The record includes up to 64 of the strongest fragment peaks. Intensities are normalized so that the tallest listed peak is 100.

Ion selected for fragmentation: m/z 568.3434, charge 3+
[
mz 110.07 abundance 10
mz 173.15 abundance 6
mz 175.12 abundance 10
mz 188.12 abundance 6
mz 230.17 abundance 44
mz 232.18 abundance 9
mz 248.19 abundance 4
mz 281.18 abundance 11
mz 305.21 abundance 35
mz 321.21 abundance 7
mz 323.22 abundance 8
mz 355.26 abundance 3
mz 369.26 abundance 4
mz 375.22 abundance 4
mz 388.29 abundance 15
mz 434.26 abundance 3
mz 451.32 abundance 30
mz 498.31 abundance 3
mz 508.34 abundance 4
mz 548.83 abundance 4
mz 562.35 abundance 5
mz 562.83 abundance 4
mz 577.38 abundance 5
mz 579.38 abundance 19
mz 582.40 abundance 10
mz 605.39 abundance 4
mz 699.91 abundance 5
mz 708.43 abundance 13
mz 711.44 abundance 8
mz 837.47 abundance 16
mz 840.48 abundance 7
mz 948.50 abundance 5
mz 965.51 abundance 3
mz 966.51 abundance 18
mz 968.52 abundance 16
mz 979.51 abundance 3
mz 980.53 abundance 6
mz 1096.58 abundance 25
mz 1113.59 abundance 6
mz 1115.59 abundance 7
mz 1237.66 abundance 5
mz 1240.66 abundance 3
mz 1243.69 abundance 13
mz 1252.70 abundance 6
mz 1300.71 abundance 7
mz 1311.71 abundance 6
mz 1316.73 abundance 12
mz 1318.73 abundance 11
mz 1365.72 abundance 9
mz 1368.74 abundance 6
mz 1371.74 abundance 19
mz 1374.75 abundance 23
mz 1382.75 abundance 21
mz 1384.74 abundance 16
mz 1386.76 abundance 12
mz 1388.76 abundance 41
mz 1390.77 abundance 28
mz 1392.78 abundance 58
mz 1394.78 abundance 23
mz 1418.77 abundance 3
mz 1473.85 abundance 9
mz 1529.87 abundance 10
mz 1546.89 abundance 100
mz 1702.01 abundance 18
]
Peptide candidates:
1) [+304.2071]-K[+304.2071]EEAGEK[+304.2071]: 0.90
PTMs: a TMTpro tag on the N-terminus, a TMTpro tag on K1 and a TMTpro tag on K7
Molecular formula: C56[13C]21H130N12[15N]6O23
Precursor mass error: +0.0 ppm
Marked peaks: cleaved tag = 305.21; y1 = 451.32; y6 = 966.51; y5 = 837.47; y4 = 708.43; b6 = 1252.70; y6-H2O = 948.50; y2-H2O = 562.35; b1++ = 369.26; b3++ = 498.31

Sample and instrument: The specimen is from Mus musculus. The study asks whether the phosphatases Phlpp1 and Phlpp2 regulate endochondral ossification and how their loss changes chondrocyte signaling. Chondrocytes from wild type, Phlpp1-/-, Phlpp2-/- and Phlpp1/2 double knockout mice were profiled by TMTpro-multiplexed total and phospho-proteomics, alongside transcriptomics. The protein sample was treated with trypsin for digestion. Instrument | Orbitrap Fusion Lumos.